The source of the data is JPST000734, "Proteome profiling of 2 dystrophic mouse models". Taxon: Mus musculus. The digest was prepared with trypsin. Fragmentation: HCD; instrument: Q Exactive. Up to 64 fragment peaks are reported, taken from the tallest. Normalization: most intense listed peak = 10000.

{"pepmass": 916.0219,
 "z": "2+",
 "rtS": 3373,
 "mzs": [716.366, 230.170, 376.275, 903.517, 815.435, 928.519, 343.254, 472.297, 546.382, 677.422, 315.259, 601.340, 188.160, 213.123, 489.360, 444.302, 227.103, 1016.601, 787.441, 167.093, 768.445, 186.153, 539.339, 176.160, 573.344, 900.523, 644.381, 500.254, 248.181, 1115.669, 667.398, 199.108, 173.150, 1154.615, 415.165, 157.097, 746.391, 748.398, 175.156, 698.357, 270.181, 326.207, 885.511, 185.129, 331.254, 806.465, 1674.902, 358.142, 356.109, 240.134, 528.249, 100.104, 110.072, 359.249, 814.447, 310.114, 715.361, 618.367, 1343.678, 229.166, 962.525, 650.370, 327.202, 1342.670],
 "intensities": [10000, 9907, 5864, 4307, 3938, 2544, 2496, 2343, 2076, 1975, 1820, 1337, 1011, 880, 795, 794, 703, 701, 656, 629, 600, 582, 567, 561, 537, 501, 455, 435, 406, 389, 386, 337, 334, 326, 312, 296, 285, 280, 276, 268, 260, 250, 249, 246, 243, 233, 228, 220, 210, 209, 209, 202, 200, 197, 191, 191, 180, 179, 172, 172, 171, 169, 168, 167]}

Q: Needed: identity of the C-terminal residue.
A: Lysine, symbol K.

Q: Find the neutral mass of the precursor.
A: 1830.029 Da [(m/z − 1.00728) × 2].

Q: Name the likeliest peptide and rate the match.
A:
#1 (tmt)-LEEDVLPEMGIK(tmt) 0.99

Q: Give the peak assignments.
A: {"internal PE-CO": 199.108, "internal PE": 227.103, "whole tag": 230.170, "a1+": 315.259, "b1+": 343.254, "internal PEM": 358.142, "y1-NH3+": 359.249, "y1+": 376.275, "internal PEMG": 415.165, "a2+": 444.302, "b2+": 472.297, "y2+": 489.360, "internal PEMGI": 528.249, "y3+": 546.382, "a3+": 573.344, "b3+": 601.340, "y4+": 677.422, "b4-H2O+": 698.357, "b4+": 716.366, "a5+": 787.441, "y5+": 806.465, "b5+": 815.435, "y6-H2O+": 885.511, "a6+": 900.523, "y6+": 903.517, "b6+": 928.519, "y7+": 1016.601, "y8+": 1115.669, "b8+": 1154.615, "b10+": 1342.670, "b10+ isotope": 1343.678}